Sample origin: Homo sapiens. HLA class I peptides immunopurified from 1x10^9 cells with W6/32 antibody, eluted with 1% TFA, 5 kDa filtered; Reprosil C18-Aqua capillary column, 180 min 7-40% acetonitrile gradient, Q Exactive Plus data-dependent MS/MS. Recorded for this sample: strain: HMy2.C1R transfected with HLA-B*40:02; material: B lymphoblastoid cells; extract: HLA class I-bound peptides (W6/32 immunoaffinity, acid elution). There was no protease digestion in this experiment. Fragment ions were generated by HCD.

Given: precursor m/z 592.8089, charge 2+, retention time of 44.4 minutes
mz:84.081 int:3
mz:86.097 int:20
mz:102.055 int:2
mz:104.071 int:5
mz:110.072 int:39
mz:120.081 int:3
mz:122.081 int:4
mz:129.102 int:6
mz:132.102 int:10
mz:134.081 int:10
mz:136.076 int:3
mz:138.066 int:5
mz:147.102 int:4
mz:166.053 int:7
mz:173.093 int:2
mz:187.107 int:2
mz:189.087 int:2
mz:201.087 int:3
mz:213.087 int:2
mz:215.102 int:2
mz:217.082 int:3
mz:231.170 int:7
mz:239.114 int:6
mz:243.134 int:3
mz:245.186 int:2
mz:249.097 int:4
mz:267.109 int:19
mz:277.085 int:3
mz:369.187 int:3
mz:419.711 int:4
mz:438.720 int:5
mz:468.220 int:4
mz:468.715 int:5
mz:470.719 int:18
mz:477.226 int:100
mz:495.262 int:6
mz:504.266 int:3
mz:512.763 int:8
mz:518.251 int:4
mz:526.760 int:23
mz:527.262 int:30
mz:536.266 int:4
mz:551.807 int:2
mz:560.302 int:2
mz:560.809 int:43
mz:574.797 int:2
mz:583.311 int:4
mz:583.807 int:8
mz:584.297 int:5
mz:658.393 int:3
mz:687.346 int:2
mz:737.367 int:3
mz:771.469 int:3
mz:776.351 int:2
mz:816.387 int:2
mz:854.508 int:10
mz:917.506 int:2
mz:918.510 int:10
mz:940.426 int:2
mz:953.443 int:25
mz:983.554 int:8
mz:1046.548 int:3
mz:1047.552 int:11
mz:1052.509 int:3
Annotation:
132.10  y1 +L
245.19  y2 +I
658.39  y5 +RQE
771.47  y6 +I
918.51  y7 +M[Oxidation]
1047.55  y8 +E
267.11  b2 +HE
940.43  b7
470.72  b7++
527.26  b8++ +I
854.51  y7-CH4SO
983.55  y8-CH4SO
249.10  b2-H2O
518.25  b8-H2O++
239.11  a2
560.81  p-CH4SO++
583.81  p-H2O++
584.30  p-NH3++
86.10  imm L/I
102.06  imm E
110.07  imm H
Possible sequences:
#1 HEM[Oxidation]IRQEIL 99%
Mods: oxidation on M3
Formula: C50H85N15O16S
Precursor error: +1.1 ppm
Matched intensity: 46%
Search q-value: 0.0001
Species: Homo sapiens
Probable co-eluting peptide: HERSLNTDVL (2+, m/z 592.31): y2 231.17, b6 737.37, y8 917.51, b8 953.44, y9 1046.55, b9 1052.51